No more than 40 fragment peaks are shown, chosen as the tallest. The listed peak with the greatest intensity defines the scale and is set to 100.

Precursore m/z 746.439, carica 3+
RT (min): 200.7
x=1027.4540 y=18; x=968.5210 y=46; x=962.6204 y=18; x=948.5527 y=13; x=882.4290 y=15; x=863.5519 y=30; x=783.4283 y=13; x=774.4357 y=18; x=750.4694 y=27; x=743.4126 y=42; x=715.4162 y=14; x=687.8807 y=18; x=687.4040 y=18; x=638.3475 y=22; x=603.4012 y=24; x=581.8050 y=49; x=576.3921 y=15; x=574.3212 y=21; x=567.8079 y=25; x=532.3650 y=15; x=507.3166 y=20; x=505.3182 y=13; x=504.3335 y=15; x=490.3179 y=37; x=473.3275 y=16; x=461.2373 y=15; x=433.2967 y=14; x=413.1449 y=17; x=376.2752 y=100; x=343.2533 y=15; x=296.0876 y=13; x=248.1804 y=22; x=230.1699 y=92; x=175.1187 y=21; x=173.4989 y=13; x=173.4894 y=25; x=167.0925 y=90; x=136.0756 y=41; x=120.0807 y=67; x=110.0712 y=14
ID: (tmt)-IEDGVPQH(cam)LVLFLGGK(tmt)
Confidence in the match: probable
Molecular formula: C98[13C]8H171N23[15N]2O27; Calculated mass: 2236.2985 Da; Explained intensity: 56%; Order taken from the database: E2-V5, P6-Q7
What each peak is: 376.2752: y1, 433.2967: y2, 490.3179: y3, 603.4012: y4, 750.4694: y5, 863.5519: y6, 962.6204: y7, 343.2533: b1, 743.4126: b5, 968.5210: b7, 581.8050: b8²⁺, 638.3475: b9²⁺, 687.8807: b10²⁺, 715.4162: a5, 110.0712: immonium H, 120.0807: immonium F, 230.1699: intact tag

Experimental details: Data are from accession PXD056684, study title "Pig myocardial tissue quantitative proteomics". organism=Sus scrofa domesticus. Recorded for this sample: strain: Large White; material: myocardial tissue. Digestion was done with trypsin. Tandem mass spectra were obtained on Orbitrap Fusion by means of HCD fragmentation.